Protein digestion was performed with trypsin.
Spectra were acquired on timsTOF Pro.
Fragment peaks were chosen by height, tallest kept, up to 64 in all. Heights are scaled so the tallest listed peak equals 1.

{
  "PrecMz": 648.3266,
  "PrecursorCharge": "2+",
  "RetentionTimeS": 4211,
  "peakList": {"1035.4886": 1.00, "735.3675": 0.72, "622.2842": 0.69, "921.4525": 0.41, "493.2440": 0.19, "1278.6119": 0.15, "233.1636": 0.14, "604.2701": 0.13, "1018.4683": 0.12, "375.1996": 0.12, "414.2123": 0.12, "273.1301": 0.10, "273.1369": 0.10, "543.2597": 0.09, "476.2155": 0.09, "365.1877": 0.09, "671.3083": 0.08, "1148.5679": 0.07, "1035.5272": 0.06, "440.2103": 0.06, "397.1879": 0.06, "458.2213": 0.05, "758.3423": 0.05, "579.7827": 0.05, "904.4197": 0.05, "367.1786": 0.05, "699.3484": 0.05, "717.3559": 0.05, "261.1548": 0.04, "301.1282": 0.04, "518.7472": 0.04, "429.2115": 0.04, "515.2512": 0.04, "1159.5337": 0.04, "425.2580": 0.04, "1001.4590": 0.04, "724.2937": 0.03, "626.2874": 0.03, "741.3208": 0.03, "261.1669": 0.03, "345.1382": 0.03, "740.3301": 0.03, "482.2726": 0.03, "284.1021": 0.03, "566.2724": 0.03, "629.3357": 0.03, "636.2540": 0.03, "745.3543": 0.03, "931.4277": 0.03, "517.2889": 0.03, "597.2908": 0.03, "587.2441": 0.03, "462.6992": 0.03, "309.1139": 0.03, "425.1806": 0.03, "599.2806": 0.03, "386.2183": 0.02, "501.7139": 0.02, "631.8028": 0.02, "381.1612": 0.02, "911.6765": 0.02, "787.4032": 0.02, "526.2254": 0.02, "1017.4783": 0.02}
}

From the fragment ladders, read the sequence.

Neutral precursor mass: 1294.639 Da, from m/z 648.3266 at charge 2+.

From the C-terminus, the y series, with water plus one proton (19.018) as its origin:
y? 365.1877: +346.1699 = a stretch that the mass alone does not identify
y? 493.2440: +128.0563 = Q
y? 622.2842: +129.0402 = E
y? 735.3675: +113.0833 = L/I
y? 921.4525: +186.0850 = W
y? 1035.4886: +114.0361 = N
y? 1148.5679: +113.0793 = L/I
Last y -> MH+ (whole peptide): 147.08 = F

b series (read from the N-terminus; start 1.007, a proton):
b2 261.1548: +260.1475 = a gap that could be F + L/I
b3 375.1996: +114.0448 = N

From these steps alone: FLNWLEQ(346.1699 Da). L stands for leucine or isoleucine, which have the same mass.

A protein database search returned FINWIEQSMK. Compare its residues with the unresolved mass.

Gap 346.1699 -> SMK (346.167)
Calculated mass 1294.638 Da; observed 1294.639 Da.

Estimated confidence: 99%
Peak labels:
233.1636: a2+
261.1548: b2+
301.1282: int. NW
345.1382: int. EQS
365.1877: y3+
375.1996: b3+
414.2123: int. INW
429.2115: int. WIE
458.2213: int. IEQS
476.2155: y4-NH3+
493.2440: y4+
566.2724: y9-NH3++
604.2701: y5-H2O+
622.2842: y5+
717.3559: y6-H2O+
735.3675: y6+
904.4197: y7-NH3+
921.4525: y7+
1001.4590: b8-NH3+
1017.4783: y8-H2O+
1018.4683: y8-NH3+
1035.4886: y8+
1148.5679: y9+